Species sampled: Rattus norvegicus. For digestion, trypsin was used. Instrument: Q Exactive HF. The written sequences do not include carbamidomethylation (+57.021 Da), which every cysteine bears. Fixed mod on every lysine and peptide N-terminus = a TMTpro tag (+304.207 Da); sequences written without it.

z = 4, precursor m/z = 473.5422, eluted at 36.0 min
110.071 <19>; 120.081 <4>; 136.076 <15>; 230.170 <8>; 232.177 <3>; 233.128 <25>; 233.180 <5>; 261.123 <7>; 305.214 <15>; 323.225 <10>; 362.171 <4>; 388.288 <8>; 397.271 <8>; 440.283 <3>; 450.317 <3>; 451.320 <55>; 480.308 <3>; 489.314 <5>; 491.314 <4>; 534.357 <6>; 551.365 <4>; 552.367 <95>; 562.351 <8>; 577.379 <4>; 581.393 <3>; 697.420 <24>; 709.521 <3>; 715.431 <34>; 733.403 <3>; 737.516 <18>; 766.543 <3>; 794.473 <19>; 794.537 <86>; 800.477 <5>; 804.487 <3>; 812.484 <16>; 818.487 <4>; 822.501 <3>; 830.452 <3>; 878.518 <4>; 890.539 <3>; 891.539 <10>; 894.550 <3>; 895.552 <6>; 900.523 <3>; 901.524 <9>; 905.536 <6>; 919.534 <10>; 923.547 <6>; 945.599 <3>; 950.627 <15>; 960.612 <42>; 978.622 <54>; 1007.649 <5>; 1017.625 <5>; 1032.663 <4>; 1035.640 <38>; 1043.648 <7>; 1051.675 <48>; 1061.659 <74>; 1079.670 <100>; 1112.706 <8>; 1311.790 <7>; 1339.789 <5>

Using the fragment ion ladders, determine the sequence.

Given a precursor m/z of 473.5422 and a charge of 4+, the neutral mass equals 1890.140 Da.

y ladder from the C-terminus, baseline water + proton = 19.018:
y1 451.320: +432.302 = K(+304.21)
y2 552.367: +101.047 = T
y3 715.431: +163.064 = Y
y4 812.484: +97.053 = P
Final y -> MH+: 1078.66 = a stretch of undetermined residues

The b ladder begins at 1.007 (a proton) and is read from the N-terminus:
b1 737.516: +736.509 = K(+304.21) with the terminal +304.21
b2 794.537: +57.021 = G
b4 978.622: +184.085 = a gap that could be P + S
b5 1079.670: +101.048 = T
b7 1339.789: +260.119 = a gap that could be L/I + M(+15.99), or P + Y
Difference between MH+ less water and the last b ion: 533.35 = a gap that could be K(+304.21) + T

Together the steps give KG<gap 184.085>TPYTK, with each open stretch written as its mass.

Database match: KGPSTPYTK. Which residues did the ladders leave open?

PS accounts for the 184.085 gap (calc. 184.085).
Its calculated mass is 1890.140 Da, and the precursor gives 1890.140.

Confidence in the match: near certain, 99%
Peak assignments:
1079.670 → b5
552.367 → y2
794.537 → b2
1061.659 → b5-18
451.320 → y1
978.622 → b4
1051.675 → a5
960.612 → b4-18
715.431 → y3
233.128 → int. PY-28
697.420 → y3-18
794.473 → y4-18
737.516 → b1
812.484 → y4
136.076 → imm Y
950.627 → a4
305.214 → tag ion
261.123 → int. PY
1311.790 → a7
534.357 → y2-18
1339.789 → b7
362.171 → int. TPY
709.521 → a1
766.543 → a2